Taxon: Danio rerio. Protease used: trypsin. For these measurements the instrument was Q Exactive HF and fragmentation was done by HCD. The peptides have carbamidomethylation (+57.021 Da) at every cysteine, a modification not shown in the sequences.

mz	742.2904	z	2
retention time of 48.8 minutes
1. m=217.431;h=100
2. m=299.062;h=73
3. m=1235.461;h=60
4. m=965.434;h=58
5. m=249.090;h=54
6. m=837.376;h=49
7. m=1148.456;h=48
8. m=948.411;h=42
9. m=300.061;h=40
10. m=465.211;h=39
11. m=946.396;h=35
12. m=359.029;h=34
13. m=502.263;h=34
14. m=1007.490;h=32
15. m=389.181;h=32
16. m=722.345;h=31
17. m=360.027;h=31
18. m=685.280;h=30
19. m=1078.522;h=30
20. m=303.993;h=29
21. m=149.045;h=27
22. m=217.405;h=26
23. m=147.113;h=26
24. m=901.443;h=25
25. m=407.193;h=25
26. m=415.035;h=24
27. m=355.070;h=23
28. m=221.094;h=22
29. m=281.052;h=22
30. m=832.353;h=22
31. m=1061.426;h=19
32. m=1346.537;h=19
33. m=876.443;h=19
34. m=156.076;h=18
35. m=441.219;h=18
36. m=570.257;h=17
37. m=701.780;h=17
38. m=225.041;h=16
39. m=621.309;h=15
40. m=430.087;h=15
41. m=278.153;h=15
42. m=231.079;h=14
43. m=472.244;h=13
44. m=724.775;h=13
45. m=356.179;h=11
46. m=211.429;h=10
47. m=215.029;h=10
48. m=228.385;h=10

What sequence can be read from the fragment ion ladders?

Since the precursor at m/z 742.2904 has charge 2+, its neutral mass is 1482.566 Da.

From a start of water plus a proton (19.018), the y ions read from the C-terminal end:
y1 147.113: +128.095 = K
y2 278.153: +131.040 = M
y3 441.219: +163.066 = Y
y4 570.257: +129.038 = E
y5 685.280: +115.023 = D
y6 832.353: +147.073 = F
y7 946.396: +114.043 = N
y8 1061.426: +115.030 = D
y9 1148.456: +87.030 = S
MH+ - last y ion: 335.12 = a gap (residues unknown)

Reading, N- to C-terminus: (335.12 Da)SDNFDEYMK (unresolved stretches are given as masses).

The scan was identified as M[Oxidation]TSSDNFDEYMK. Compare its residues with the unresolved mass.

335.12 = M[Oxidation]TS (calculated 335.115)
Its calculated mass is 1482.564 Da, and the precursor gives 1482.566.

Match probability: 99%
Marked peaks:
147.11,y1
278.15,y2
441.22,y3
570.26,y4
685.28,y5
832.35,y6
946.40,y7
1061.43,y8
1148.46,y9
249.09,b2
231.08,b2-H2O
221.09,a2